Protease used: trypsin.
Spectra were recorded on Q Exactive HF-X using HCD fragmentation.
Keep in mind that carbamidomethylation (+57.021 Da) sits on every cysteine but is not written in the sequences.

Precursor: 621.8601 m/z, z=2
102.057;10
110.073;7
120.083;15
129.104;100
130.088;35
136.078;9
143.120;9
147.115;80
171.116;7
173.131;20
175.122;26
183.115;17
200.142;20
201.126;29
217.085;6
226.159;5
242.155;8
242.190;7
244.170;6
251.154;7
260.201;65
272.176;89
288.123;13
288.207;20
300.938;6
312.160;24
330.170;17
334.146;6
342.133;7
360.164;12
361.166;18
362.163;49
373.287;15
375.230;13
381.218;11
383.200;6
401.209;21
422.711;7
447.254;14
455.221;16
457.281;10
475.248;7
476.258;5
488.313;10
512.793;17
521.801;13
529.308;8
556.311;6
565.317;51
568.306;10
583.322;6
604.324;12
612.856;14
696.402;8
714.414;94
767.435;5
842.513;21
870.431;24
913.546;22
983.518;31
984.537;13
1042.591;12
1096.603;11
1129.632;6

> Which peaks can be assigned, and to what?
y1+ 147.115
y2+ 260.201
y3+ 373.287
y4+ 488.313
y6+ 714.414
y7+ 842.513
y8+ 913.546
y8++ 457.281
y9+ 1042.591
y9++ 521.801
y10+ 1129.632
y10++ 565.317
b2+ 201.126
b3+ 330.170
b4+ 401.209
b5+ 529.308
b8+ 870.431
b9+ 983.518
b10+ 1096.603
y1-H2O+ 129.104
y1-NH3+ 130.088
y2-H2O+ 242.190
y6-H2O+ 696.402
y9-H2O++ 512.793
y10-H2O++ 556.311
b2-H2O+ 183.115
b3-H2O+ 312.160
b4-H2O+ 383.200
a2+ 173.131
prec-H2O++ 612.856
internal AK 200.142
internal SE 217.085
internal KP 226.159
internal SEA 288.123
internal PED 342.133
internal PEDI 455.221
internal PEDII 568.306
immonium E 102.057

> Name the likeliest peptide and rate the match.
1) LSEAKPEDIIK, 0.99

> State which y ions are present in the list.
y1, y2, y3, y4, y6, y7, y8, y9 and y10.

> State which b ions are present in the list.
b2, b3, b4, b5, b8, b9 and b10.

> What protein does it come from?
NAD-dependent malic enzyme (Conversion of malate into pyruvate) (maeC, A0A2X0QBC8, Brochothrix thermosphacta), residues 409 to 419; the same sequence is also encoded elsewhere (other genes: 1).